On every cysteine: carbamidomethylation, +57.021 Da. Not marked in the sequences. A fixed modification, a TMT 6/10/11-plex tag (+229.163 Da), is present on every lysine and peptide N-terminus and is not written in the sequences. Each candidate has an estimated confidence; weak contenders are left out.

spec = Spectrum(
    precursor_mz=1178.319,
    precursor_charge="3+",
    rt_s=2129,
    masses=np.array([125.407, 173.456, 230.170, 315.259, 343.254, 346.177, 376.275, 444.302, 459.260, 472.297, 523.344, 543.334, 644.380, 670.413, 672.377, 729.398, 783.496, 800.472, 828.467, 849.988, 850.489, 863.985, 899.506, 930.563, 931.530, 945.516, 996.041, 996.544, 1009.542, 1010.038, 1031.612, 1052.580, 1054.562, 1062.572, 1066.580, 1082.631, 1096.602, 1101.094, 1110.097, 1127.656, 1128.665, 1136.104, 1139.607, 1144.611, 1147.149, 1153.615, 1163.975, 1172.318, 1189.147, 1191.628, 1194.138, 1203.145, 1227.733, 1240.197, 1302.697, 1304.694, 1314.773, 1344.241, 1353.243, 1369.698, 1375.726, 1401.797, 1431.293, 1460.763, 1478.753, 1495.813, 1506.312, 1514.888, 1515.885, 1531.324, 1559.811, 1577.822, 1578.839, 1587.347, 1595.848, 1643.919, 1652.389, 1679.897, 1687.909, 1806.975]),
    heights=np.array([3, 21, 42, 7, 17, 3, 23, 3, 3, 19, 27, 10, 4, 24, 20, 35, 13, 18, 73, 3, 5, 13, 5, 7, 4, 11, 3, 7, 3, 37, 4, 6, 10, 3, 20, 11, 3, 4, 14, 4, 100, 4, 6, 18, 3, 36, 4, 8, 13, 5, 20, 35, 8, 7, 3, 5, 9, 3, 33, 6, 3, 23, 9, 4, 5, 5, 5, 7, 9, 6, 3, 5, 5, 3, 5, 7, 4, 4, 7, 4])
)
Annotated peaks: 376.275 is y1, 523.344 is y2, 670.413 is y3, 783.496 is y4, 930.563 is y5, 1031.612 is y6, 1128.665 is y7, 1227.733 is y8, 1314.773 is y9, 1401.797 is y10, 1514.888 is y11, 1643.919 is y12, 1806.975 is y13, 1082.631 is y14^2+, 1147.149 is y15^2+, 1240.197 is y17^2+, 1353.243 is y19^2+, 1431.293 is y21^2+, 1495.813 is y22^2+, 1531.324 is y23^2+, 1595.848 is y24^2+, 343.254 is b1, 472.297 is b2, 543.334 is b3, 672.377 is b4, 729.398 is b5, 828.467 is b6, 1054.562 is b8, 1369.698 is b11, 863.985 is b12^2+, 945.516 is b13^2+, 1010.038 is b14^2+, 1066.580 is b15^2+, 1110.097 is b16^2+, 1203.145 is b18^2+, 1375.726 is b21^2+, 1344.241 is y19-H2O^2+, 1587.347 is y24-NH3^2+, 1101.094 is b16-H2O^2+, 1144.611 is b17-H2O^2+, 1194.138 is b18-H2O^2+, 315.259 is a1, 444.302 is a2, 644.380 is a4, 800.472 is a6, 1172.318 is precursor-H2O^3+, 346.177 is int. PTF, 459.260 is int. PTFL, 899.506 is int. PEVSEK, 230.170 is whole tag, 1515.885 is y11 isotope
Putative IDs:
#1 LEAEGVPEVSEKYEISSVPTFLFFK | very high
Theoretical neutral mass: 3531.9361 Da
Order not shown by the fragments: P7-E8, V9-S10

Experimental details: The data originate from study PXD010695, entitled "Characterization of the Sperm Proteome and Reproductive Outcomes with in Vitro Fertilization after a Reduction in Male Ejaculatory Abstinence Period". The sample was prepared from Homo sapiens. The sample: material: sperm from semen; clinical group: normal. The proteins were cleaved with trypsin. Instrument: Orbitrap Fusion (fragmentation by HCD).